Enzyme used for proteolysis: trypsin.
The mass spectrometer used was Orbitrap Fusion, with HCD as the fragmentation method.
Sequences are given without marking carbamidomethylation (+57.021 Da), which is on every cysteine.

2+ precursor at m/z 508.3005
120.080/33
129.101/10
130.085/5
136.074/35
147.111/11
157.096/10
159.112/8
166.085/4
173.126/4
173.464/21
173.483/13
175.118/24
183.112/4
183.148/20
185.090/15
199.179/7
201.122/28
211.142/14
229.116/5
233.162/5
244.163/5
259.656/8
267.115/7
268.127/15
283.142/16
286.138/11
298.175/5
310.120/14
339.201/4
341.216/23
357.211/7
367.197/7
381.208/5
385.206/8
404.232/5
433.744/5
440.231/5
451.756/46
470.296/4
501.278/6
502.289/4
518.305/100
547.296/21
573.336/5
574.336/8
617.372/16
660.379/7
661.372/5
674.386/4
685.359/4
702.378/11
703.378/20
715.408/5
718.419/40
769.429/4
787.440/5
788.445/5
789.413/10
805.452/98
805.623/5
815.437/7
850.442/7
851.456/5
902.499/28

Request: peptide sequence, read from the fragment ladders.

Precursor (2+) at m/z 508.3005: neutral mass 1014.586 Da.

Start at 19.018 (water plus a proton) and follow the y series from the C-terminus:
y1 175.118: +156.100 = R
y(n) 518.305: +343.187 = a gap of unknown composition
y(n) 617.372: +99.067 = V
y(n) 718.419: +101.047 = T
y(n) 805.452: +87.033 = S
y(n) 902.499: +97.047 = P
MH+ - last y ion: 113.09 = L/I

b ions read from the N-terminal end; the starting point is a proton (1.007):
b2 211.142: +210.135 = a gap (could be L/I + P, in either order)
b3 298.175: +87.033 = S

That gives LPSTV[gap 343.187]R; these steps do not settle the rest. L is written for L/I.

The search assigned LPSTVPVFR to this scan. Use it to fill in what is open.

The gap of 343.187 is PVF, calculated 343.190.
Whole peptide: calculated 1014.586 Da, measured 1014.586.

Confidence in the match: 99%
Marked peaks: 120.080 (Imm-F), 157.096 (internal PS-CO), 173.126 (internal TV-CO), 175.118 (y(1)), 183.112 (internal TV-H2O), 183.148 (a(2)), 185.090 (internal PS), 201.122 (internal TV), 211.142 (b(2)), 259.656 (y(4)²⁺), 268.127 (internal PST-H2O), 286.138 (internal PST), 298.175 (b(3)), 381.208 (b(4)-H2O), 385.206 (internal PSTV), 451.756 (y(8)²⁺), 501.278 (y(4)-NH3), 518.305 (y(4)), 617.372 (y(5)), 718.419 (y(6)), 787.440 (y(7)-H2O), 788.445 (y(7)-H2O M+1), 805.452 (y(7)), 902.499 (y(8))